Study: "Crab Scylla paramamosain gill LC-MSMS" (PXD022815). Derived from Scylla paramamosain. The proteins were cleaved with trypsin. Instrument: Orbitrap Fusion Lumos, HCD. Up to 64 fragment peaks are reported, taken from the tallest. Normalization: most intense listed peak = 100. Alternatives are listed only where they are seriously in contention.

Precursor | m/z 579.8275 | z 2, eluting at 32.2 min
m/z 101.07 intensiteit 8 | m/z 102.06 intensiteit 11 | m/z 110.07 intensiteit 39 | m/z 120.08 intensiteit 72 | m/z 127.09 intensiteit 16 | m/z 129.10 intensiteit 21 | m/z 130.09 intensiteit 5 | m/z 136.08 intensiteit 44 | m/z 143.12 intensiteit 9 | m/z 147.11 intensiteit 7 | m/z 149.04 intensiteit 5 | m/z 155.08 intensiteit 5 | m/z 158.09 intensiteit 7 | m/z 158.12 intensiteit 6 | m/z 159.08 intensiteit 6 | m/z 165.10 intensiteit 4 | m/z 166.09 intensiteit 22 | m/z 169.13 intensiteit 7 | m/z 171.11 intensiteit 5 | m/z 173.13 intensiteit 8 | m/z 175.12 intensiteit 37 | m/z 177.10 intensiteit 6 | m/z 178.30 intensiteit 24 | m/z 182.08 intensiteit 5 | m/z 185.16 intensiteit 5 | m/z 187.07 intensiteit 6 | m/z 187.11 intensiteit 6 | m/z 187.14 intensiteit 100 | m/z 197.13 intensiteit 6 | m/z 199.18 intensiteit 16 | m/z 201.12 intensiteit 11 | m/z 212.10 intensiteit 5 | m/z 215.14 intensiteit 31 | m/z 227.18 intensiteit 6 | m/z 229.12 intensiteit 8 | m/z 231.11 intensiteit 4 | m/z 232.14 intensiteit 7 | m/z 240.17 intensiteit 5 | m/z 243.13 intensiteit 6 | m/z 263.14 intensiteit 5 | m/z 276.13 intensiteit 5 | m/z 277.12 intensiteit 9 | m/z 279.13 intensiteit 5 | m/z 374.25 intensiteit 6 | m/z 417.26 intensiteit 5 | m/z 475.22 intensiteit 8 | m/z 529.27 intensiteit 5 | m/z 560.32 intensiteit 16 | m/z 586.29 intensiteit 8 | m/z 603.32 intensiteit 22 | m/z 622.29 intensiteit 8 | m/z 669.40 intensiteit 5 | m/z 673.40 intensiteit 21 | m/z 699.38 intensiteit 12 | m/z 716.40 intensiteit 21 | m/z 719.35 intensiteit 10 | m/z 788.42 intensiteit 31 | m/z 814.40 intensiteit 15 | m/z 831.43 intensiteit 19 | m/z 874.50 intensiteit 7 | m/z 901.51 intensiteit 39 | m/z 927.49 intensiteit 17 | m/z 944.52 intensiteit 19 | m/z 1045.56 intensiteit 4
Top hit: TIIDLGEK[+43.0058]AR [very likely, 85%]
Precursor mass error: +0.0 ppm
Share of listed intensity explained: 36%
Bond coverage: 6 of 9
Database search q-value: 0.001
Precursor neutral mass: 1157.640 Da
Order not shown by the fragments: T1-I2, G6-E7, K8-A9
Fragment assignments:
102.06: immonium E
158.09: y1-NH3+
175.12: y1+
187.14: a2+
197.13: b2-H2O+
215.14: b2+
417.26: y3+
529.27: y4-NH3+
586.29: y5-NH3+
603.32: y5+
699.38: y6-NH3+
716.40: y6+
814.40: y7-NH3+
831.43: y7+
927.49: y8-NH3+
944.52: y8+